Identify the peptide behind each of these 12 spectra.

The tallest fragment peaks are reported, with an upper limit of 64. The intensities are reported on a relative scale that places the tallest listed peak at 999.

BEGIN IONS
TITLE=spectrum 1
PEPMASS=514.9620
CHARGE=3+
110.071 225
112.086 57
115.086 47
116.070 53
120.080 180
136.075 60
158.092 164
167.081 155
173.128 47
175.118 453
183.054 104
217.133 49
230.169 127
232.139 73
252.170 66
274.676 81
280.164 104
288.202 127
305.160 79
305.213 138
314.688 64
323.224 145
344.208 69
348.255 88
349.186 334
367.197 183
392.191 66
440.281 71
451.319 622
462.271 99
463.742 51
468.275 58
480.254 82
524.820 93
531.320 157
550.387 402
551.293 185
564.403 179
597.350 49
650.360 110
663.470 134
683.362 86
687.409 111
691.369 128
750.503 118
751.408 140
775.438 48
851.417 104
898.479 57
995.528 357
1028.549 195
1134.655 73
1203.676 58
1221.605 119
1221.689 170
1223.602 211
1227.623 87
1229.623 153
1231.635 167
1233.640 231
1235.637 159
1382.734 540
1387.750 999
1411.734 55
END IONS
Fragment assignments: 175.118 = y1 +R | 480.254 = y4 +ASF | 551.293 = y5 +A | 650.360 = y6 +V | 751.408 = y7 +T | 898.479 = y8 +F | 995.528 = y9 +P | 274.676 = b2²⁺ +[TMTpro]-SR | 1134.655 = b8 | 1221.689 = b9 +S | 158.092 = y1-NH3 | 305.160 = y2-NH3 | 392.191 = y3-NH3 | 531.320 = b2-NH3 | 314.688 = b3-NH3²⁺ | 775.438 = b4-NH3 | 1203.676 = b9-H2O | 112.086 = imm. R-NH3 | 120.080 = imm. F | 305.213 = intact tag
ID: [TMTpro]-SRPFTVAASFR (prob. 99%)
Modified residues: a TMTpro tag on the N-terminus
Precursor error: +0.2 ppm

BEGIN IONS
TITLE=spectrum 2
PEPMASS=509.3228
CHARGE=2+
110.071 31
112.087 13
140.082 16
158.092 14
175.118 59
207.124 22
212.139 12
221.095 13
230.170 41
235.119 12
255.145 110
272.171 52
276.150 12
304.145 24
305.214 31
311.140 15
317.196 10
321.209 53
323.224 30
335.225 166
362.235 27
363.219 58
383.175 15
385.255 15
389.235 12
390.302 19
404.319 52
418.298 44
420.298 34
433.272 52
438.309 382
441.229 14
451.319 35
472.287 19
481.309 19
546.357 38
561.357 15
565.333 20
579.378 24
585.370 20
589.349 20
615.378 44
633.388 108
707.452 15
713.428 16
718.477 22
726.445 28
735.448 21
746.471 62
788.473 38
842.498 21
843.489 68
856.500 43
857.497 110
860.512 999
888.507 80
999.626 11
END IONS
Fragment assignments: 175.118 = y1 +R | 272.171 = y2 +P | 385.255 = y3 +L | 472.287 = y4 +S | 418.298 = b1 +[TMTpro]-I | 546.357 = b3 +AG | 633.388 = b4 +S | 746.471 = b5 +L | 158.092 = y1-NH3 | 255.145 = y2-NH3 | 615.378 = b4-H2O | 390.302 = a1 | 718.477 = a5 | 112.087 = imm. R-NH3 | 305.214 = intact tag
ID: [TMTpro]-IAGSLPR (prob. 95%)
Modified residues: a TMTpro tag on the N-terminus
Precursor error: +0.7 ppm

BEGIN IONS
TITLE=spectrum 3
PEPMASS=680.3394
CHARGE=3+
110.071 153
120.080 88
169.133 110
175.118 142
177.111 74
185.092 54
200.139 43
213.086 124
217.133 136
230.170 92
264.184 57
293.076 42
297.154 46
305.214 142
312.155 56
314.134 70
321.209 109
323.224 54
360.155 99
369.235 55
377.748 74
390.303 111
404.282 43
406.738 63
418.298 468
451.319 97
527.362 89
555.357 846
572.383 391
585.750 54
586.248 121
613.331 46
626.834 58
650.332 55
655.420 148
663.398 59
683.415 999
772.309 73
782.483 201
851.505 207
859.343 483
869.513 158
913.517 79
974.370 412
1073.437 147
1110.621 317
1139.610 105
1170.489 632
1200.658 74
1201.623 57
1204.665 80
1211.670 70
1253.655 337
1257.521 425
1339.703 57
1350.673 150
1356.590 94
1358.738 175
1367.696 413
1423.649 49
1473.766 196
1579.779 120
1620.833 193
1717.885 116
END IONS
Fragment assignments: 175.118 = y1 +R | 586.248 = y4 +YVC[+45.9877] | 772.309 = y6 +GE | 859.343 = y7 +S | 974.370 = y8 +D | 1073.437 = y9 +V | 1170.489 = y10 +P | 585.750 = y10²⁺ | 1257.521 = y11 +S | 1356.590 = y12 +V | 418.298 = b1 +[+304.2071]-L | 555.357 = b2 +H | 683.415 = b3 +Q | 782.483 = b4 +V | 869.513 = b5 +S | 851.505 = b5-H2O | 390.303 = a1 | 527.362 = a2 | 655.420 = a3 | 185.092 = SP internal | 312.155 = PVD internal | 110.071 = imm. H | 305.214 = intact tag
ID: [+304.2071]-LHQVSPVDSGEYVC[+45.9877]R (prob. 90%)

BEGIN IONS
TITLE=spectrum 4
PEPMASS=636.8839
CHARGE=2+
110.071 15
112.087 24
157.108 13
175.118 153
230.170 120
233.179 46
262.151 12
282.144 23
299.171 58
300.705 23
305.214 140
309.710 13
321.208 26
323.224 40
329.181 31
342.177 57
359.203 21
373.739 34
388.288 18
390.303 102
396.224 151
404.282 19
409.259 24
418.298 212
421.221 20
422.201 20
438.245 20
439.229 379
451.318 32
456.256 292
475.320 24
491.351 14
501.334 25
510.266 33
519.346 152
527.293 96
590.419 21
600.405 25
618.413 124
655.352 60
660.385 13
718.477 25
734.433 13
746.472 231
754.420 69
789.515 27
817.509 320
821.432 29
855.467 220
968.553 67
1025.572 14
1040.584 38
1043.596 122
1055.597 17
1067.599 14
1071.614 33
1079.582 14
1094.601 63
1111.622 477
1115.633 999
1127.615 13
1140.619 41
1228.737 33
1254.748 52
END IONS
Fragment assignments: 175.118 = y1 +R | 262.151 = y2 +S | 359.203 = y3 +P | 456.256 = y4 +P | 527.293 = y5 +A | 655.352 = y6 +Q | 754.420 = y7 +V | 855.467 = y8 +T | 418.298 = b1 +[TMTpro]-L | 519.346 = b2 +T | 618.413 = b3 +V | 746.472 = b4 +Q | 817.509 = b5 +A | 157.108 = y1-H2O | 342.177 = y3-NH3 | 438.245 = y4-H2O | 439.229 = y4-NH3 | 510.266 = y5-NH3 | 501.334 = b2-H2O | 600.405 = b3-H2O | 390.303 = a1 | 491.351 = a2 | 590.419 = a3 | 718.477 = a4 | 789.515 = a5 | 282.144 = PPS internal | 299.171 = VQA internal | 329.181 = TVQ internal | 396.224 = VQAP internal | 112.087 = imm. R-NH3 | 305.214 = intact tag
ID: [TMTpro]-LTVQAPPSR (prob. 99%)
Modified residues: a TMTpro tag on the N-terminus
Precursor error: +0.8 ppm

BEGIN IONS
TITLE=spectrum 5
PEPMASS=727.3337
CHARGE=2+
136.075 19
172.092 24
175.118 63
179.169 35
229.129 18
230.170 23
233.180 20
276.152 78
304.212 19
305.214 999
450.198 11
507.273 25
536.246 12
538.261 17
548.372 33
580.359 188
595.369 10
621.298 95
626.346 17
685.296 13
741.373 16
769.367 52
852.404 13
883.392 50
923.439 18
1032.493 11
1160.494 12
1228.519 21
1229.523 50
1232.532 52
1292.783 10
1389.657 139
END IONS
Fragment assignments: 175.118 = y1 +R | 538.261 = y4 +AYE | 685.296 = y5 +M[Oxidation] | 507.273 = b2 +[TMTpro]-SD | 769.367 = b4 +FD | 450.198 = y3-NH3 | 621.298 = y5-CH4SO | 883.392 = y7-CH4SO | 852.404 = b5-CH4SO | 923.439 = b6-CH4SO | 626.346 = a3 | 741.373 = a4 | 136.075 = imm. Y | 305.214 = intact tag
ID: [TMTpro]-SDFDM[Oxidation]AYER (prob. 90%)
Modified residues: a TMTpro tag on the N-terminus and oxidation on M5
Precursor error: +0.9 ppm

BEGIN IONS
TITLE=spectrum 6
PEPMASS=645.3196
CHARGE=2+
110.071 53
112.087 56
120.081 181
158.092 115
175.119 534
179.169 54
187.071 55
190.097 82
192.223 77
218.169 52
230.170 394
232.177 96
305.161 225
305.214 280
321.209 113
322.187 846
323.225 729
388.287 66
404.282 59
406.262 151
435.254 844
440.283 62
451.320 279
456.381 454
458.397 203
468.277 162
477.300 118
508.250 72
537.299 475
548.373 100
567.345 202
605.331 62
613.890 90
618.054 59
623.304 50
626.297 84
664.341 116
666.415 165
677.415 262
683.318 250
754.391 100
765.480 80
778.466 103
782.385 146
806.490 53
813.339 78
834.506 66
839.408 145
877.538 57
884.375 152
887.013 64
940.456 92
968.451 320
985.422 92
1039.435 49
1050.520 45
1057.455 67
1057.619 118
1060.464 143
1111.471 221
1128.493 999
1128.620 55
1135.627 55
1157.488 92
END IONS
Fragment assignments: 175.119 = y1 +R | 322.187 = y2 +F | 508.250 = y4 +GE | 664.341 = y6 +GV | 813.339 = y7 +C[+45.9877] | 884.375 = y8 +A | 406.262 = b1 +[+304.2071]-T | 477.300 = b2 +A | 626.297 = b3 +C[+45.9877] | 683.318 = b4 +G | 782.385 = b5 +V | 839.408 = b6 +G | 968.451 = b7 +E | 158.092 = y1-NH3 | 305.161 = y2-NH3 | 754.391 = a5 | 940.456 = a7 | 112.087 = imm. R-NH3 | 120.081 = imm. F | 305.214 = intact tag
ID: [+304.2071]-TAC[+45.9877]GVGEFR (prob. 90%)

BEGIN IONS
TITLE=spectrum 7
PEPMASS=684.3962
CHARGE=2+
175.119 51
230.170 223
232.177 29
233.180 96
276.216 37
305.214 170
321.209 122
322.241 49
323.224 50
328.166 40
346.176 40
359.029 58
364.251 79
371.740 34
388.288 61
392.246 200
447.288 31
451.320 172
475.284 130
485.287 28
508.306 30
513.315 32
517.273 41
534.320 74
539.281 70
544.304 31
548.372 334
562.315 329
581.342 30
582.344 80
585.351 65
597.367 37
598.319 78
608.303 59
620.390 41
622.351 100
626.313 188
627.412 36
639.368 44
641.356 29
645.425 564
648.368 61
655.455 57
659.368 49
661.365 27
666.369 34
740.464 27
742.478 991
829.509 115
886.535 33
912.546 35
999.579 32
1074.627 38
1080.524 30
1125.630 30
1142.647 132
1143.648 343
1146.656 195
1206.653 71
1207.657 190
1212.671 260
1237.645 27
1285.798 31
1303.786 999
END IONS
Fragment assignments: 451.320 = y1 +K[TMTpro] | 548.372 = y2 +P | 645.425 = y3 +P | 742.478 = y4 +P | 371.740 = y4²⁺ | 829.509 = y5 +S | 392.246 = b1 +[TMTpro]-S | 539.281 = b2 +M[Oxidation] | 626.313 = b3 +S | 627.412 = y3-H2O | 912.546 = y6-CH4SO | 475.284 = b2-CH4SO | 562.315 = b3-CH4SO | 608.303 = b3-H2O | 659.368 = b4-CH4SO | 364.251 = a1 | 598.319 = a3 | 305.214 = intact tag
ID: [TMTpro]-SM[Oxidation]SPPPK[TMTpro] (prob. 99%)
Modified residues: a TMTpro tag on the N-terminus, oxidation on M2 and a TMTpro tag on K7
Precursor error: +0.2 ppm

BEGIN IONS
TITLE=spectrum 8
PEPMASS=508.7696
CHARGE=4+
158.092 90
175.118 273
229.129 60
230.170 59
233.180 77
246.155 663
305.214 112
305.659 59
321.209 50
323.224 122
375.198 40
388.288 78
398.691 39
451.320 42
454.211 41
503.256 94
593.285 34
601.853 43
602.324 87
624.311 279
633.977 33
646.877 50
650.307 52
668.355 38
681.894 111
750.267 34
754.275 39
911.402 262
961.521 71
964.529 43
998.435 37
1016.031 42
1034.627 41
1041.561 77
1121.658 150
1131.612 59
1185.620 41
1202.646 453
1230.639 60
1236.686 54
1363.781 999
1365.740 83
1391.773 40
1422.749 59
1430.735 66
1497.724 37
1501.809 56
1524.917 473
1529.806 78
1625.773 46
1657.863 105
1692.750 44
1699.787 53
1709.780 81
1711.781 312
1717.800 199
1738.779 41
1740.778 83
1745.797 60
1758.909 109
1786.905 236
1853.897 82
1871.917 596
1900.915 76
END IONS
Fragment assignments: 175.118 = y1 +R | 246.155 = y2 +A | 375.198 = y3 +E | 503.256 = y4 +Q | 602.324 = y5 +V | 1034.627 = y6 +K[+304.2071] | 1121.658 = y7 +S | 1236.686 = y8 +D | 1422.749 = y10 +GE | 454.211 = b1 +[+304.2071]-C[+45.9877] | 305.659 = b2²⁺ +R | 398.691 = b4²⁺ +GE | 911.402 = b5 +D | 998.435 = b6 +S | 1430.735 = b7 +K[+304.2071] | 1529.806 = b8 +V | 1657.863 = b9 +Q | 1786.905 = b10 +E | 158.092 = y1-NH3 | 229.129 = y2-NH3 | 593.285 = b2-NH3 | 650.307 = b3-NH3 | 1501.809 = a8 | 1758.909 = a10 | 305.214 = intact tag
ID: [+304.2071]-C[+45.9877]RGEDSK[+304.2071]VQEAR (prob. 90%)

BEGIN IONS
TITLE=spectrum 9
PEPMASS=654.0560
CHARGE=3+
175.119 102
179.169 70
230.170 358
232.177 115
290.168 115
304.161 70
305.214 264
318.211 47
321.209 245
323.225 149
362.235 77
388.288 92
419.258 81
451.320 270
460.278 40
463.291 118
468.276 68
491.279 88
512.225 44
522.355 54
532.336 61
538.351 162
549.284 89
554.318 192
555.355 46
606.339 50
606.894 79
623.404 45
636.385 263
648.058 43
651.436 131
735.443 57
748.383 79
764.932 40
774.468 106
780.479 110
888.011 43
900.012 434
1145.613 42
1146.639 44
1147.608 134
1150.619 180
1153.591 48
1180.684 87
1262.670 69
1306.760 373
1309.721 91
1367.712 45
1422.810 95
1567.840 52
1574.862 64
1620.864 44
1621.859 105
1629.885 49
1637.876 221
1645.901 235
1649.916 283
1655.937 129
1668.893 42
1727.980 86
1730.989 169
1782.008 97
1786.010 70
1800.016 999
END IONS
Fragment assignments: 451.320 = y1 +K[TMTpro] | 538.351 = y2 +S | 651.436 = y3 +L | 780.479 = y4 +E | 606.894 = y5²⁺ +K[TMTpro] | 735.443 = y7²⁺ +QE | 362.235 = b1 +[TMTpro]-G | 491.279 = b2 +E | 748.383 = b4 +QE | 1180.684 = b5 +K[TMTpro] | 1309.721 = b6 +E | 1422.810 = b7 +L | 648.058 = prec-H2O³⁺ | 305.214 = intact tag
ID: [TMTpro]-GEQEK[TMTpro]ELSK[TMTpro] (prob. 99%)
Modified residues: a TMTpro tag on the N-terminus, a TMTpro tag on K5 and a TMTpro tag on K9
Precursor error: +0.2 ppm

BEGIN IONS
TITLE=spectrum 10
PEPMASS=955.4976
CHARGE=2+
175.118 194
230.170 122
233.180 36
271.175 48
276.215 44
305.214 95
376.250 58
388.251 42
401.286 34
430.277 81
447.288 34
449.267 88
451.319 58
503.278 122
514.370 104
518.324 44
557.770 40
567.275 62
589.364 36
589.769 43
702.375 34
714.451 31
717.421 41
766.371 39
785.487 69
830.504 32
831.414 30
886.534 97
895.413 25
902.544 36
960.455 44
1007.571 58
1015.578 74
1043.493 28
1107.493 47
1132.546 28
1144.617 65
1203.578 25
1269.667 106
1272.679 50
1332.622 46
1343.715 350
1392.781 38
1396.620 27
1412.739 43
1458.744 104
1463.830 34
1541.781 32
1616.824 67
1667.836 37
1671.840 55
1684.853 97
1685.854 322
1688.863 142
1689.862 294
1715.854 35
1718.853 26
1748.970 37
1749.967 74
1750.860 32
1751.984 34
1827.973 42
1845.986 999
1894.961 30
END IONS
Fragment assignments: 175.118 = y1 +R | 401.286 = y3 +LL | 514.370 = y4 +I | 714.451 = y6 +AE | 785.487 = y7 +A | 886.534 = y8 +T | 1015.578 = y9 +E | 1144.617 = y10 +E | 1272.679 = y11 +Q | 1343.715 = y12 +A | 1458.744 = y13 +D | 567.275 = b2 +[TMTpro]-M[Oxidation]D | 766.371 = b4 +AQ | 895.413 = b5 +E | 1396.620 = b10 | 271.175 = y2-NH3 | 503.278 = b2-CH4SO | 702.375 = b4-CH4SO | 831.414 = b5-CH4SO | 960.455 = b6-CH4SO | 1107.493 = b7-H2O | 1132.546 = b8-CH4SO | 1203.578 = b9-CH4SO | 1332.622 = b10-CH4SO | 1718.853 = b13-NH3 | 305.214 = intact tag
ID: [TMTpro]-M[Oxidation]DAQEETAAEILLR (prob. 99%)
Modified residues: a TMTpro tag on the N-terminus and oxidation on M1
Precursor error: +1.0 ppm

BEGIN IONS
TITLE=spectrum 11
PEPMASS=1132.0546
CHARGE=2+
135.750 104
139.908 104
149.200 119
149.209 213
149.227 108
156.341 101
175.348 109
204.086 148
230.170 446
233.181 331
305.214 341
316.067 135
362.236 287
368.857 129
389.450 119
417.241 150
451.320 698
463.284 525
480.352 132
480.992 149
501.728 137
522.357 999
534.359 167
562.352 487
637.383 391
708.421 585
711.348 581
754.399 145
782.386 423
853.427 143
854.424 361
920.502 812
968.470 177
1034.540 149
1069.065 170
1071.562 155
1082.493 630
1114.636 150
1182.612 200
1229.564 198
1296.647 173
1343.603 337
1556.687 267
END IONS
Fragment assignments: 451.320 = y1 +K[+304.2071] | 522.357 = y2 +A | 637.383 = y3 +D | 708.421 = y4 +A | 920.502 = y6 +PD | 1034.540 = y7 +N | 1296.647 = y9 +DF | 362.236 = b1 +[+304.2071]-G | 463.284 = b2 +T | 562.352 = b3 +V | 711.348 = b4 +C[+45.9877] | 782.386 = b5 +A | 853.427 = b6 +A | 1082.493 = b8 +ND | 1229.564 = b9 +F | 1343.603 = b10 +N | 534.359 = a3 | 305.214 = intact tag
ID: [+304.2071]-GTVC[+45.9877]AANDFNPDADAK[+304.2071] (prob. 90%)

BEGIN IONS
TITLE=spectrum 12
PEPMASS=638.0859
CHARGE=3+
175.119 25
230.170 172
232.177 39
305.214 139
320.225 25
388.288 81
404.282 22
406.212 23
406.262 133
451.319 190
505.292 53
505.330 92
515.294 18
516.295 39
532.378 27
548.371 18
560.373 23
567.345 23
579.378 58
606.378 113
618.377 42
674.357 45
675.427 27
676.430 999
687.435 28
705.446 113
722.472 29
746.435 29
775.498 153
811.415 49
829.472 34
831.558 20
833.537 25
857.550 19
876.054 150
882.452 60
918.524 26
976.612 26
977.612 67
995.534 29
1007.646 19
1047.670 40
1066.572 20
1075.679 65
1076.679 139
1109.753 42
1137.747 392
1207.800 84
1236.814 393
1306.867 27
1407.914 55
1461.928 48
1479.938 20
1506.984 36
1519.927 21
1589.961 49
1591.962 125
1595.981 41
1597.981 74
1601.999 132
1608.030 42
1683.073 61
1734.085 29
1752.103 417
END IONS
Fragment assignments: 451.319 = y1 +K[TMTpro] | 579.378 = y2 +Q | 676.430 = y3 +P | 775.498 = y4 +V | 1207.800 = y5 +K[TMTpro] | 1306.867 = y6 +V | 1407.914 = y7 +T | 1506.984 = y8 +V | 406.262 = b1 +[TMTpro]-T | 505.330 = b2 +V | 606.378 = b3 +T | 705.446 = b4 +V | 1137.747 = b5 +K[TMTpro] | 1236.814 = b6 +V | 1461.928 = b8 +PQ | 687.435 = b4-H2O | 560.373 = b5-H2O²⁺ | 1109.753 = a5 | 532.378 = VK[TMTpro] internal | 305.214 = intact tag
ID: [TMTpro]-TVTVK[TMTpro]VPQK[TMTpro] (prob. 99%)
Modified residues: a TMTpro tag on the N-terminus, a TMTpro tag on K5 and a TMTpro tag on K9
Precursor error: +1.0 ppm

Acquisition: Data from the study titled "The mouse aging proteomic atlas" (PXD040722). Material from Mus musculus was analysed. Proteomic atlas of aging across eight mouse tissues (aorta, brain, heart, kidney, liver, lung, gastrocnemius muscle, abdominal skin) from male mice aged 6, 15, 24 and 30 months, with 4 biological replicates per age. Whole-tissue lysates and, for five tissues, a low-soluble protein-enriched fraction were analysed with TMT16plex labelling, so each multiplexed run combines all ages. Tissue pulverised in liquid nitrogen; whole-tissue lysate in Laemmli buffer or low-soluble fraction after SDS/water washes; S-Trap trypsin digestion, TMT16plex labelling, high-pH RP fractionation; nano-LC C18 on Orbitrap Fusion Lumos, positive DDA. The protease here was trypsin. The mass spectrometer used for acquisition was Orbitrap Fusion Lumos.